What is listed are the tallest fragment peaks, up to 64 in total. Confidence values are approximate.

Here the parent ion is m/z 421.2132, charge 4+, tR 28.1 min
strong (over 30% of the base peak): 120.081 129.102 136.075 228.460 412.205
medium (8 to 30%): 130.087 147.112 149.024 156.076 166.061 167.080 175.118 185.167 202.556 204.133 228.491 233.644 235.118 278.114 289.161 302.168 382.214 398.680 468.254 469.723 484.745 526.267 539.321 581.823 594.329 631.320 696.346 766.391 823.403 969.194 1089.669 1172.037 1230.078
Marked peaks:
147.112 y1
233.644 y3++
594.329 y4
766.391 y6
823.403 y7
412.205 y7++
469.723 y8++
526.267 y9++
631.320 b5
129.102 y1-H2O
130.087 y1-NH3
289.161 y4-NH3++
468.254 b4-CH4SO
136.075 imm. Y
Possible identities: {"IM[Oxidation]RDVIDGGDQYRK": 0.99}
Mods: oxidation on M2 | Elemental formula: C70H116N22O24S | Error: -1.0 ppm | Intensity explained: 42% | Bonds covered: 7 of 13 | Neutral mass: 1680.824 Da | Stretches of unproven order: I1-V5, G9-D10, Y12-R13

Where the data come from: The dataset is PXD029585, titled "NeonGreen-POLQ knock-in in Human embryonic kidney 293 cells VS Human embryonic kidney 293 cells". Sample species: Homo sapiens. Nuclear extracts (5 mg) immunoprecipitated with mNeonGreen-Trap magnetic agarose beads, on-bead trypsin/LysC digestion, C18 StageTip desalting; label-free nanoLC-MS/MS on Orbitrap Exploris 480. Sample conditions: strain: HEK-293T; material: nuclear extract; extract: mNeonGreen-Trap immunoprecipitation. The peptides come from proteins digested with trypsin. Instrument = Orbitrap Exploris 480; fragmentation = HCD.